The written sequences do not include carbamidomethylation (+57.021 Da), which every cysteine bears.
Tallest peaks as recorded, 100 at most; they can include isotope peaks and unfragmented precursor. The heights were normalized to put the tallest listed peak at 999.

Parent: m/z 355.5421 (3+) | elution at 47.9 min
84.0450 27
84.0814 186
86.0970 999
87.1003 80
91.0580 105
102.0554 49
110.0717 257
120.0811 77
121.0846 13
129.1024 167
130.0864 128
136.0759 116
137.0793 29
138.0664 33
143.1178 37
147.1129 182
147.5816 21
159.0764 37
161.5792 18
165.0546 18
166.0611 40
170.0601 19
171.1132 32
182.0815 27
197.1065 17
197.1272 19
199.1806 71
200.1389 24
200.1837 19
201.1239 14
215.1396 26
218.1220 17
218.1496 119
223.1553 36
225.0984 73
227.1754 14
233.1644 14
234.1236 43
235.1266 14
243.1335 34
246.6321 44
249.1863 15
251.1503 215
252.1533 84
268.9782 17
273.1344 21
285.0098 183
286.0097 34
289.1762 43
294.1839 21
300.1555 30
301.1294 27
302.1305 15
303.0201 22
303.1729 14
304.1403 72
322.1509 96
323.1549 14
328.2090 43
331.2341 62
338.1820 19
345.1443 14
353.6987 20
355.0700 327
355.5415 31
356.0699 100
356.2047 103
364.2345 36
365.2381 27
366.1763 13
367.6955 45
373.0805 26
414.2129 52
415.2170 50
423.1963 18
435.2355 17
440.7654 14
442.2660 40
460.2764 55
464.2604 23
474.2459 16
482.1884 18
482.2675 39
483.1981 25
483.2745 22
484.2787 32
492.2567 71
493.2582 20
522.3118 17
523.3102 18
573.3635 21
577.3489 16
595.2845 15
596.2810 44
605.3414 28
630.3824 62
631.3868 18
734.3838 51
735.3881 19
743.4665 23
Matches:
#1 PSHLGLELAK (0.99)
Modified residues: none
Formula: C48H81N13O14
Calculated mass: 1063.6026 Da
Precursor error: +1.8 ppm
Intensity explained: 63%
Species: Segatella baroniae
Peak assignments: 86.0970 = immonium L/I, 110.0717 = immonium H, 251.1503 = internal HL, 84.0814 = immonium K-17, 147.1129 = y1, 129.1024 = y1-18, 130.0864 = y1-17, 218.1496 = y2, 322.1509 = b3, 252.1533 = internal HL iso1, 87.1003 = immonium L/I iso1, 225.0984 = internal SH, 304.1403 = b3-18, 492.2567 = b5, 331.2341 = y3, 630.3824 = y6, 460.2764 = y4, 734.3838 = b7, 102.0554 = immonium E, 367.6955 = b7(2+), 246.6321 = b5(2+), 442.2660 = y4-18, 143.1178 = internal LG-28, 223.1553 = internal HL-28, 243.1335 = internal LE, 171.1132 = internal LG, 484.2787 = y9(2+), 355.5415 = p(3+), 300.1555 = internal GLE, 605.3414 = b6, 84.0450 = immonium E-18, 215.1396 = internal LE-28, 200.1389 = y2-18, 743.4665 = y7, 464.2604 = a5, 573.3635 = y5, 493.2582 = b5 iso1, 338.1820 = internal SHL, 735.3881 = b7 iso1, 161.5792 = b3(2+), 631.3868 = y6 iso1, 218.1220 = b4(2+), 435.2355 = b4, 474.2459 = b5-18, 577.3489 = a6, 303.1729 = b6(2+), 440.7654 = y8(2+), 201.1239 = y2-17, 323.1549 = b3 iso1

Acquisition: Material from Segatella baroniae B14 was analysed. Proteins were digested with trypsin. Instrument: Q Exactive HF (fragmentation by HCD).